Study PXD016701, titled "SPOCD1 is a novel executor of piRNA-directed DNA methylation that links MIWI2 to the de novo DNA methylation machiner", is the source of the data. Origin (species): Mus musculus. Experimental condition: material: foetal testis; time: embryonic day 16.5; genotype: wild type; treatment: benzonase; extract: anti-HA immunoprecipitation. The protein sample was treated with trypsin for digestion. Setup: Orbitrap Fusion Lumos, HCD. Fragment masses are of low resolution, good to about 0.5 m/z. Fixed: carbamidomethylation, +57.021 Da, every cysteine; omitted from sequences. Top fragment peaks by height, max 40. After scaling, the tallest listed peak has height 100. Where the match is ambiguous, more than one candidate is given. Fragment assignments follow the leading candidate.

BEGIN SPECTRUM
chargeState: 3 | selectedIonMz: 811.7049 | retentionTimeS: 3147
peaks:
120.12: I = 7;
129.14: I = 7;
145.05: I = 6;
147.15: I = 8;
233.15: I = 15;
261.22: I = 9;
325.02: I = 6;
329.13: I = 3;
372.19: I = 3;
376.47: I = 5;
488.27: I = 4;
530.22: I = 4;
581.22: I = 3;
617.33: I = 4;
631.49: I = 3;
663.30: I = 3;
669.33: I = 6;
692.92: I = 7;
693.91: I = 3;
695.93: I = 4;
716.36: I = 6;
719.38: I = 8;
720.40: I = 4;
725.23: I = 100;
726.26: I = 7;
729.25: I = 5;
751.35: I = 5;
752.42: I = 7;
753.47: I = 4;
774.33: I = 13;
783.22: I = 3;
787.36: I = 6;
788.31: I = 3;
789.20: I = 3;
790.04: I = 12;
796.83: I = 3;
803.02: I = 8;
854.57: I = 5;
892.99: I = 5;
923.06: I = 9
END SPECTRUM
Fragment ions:
120.12: imm(F)
129.14: y1-H2O
147.15: y1
233.15: a2
261.22: y2 or b2
372.19: y3-NH3
488.27: y4
617.33: y5
631.49: y12++
695.93: y13++
716.36: y6
725.23: y20+++ or b20+++
774.33: y21+++
787.36: y7
788.31: y7 M+1
796.83: y15++
854.57: y16++
923.06: y17++
First choice: LFPACHDSDESDSGKAVEVQNK
Estimated confidence: 0.99
PTMs: only the fixed ones
Chemical formula: C101H157N29O39S
Calculated monoisotopic mass: 2432.0914 Da
Matched intensity: 64%
Protein: DNA (cytosine-5)-methyltransferase 3A (Dnmt3a, O88508)
Residues: 379-400
Taxon: Mus musculus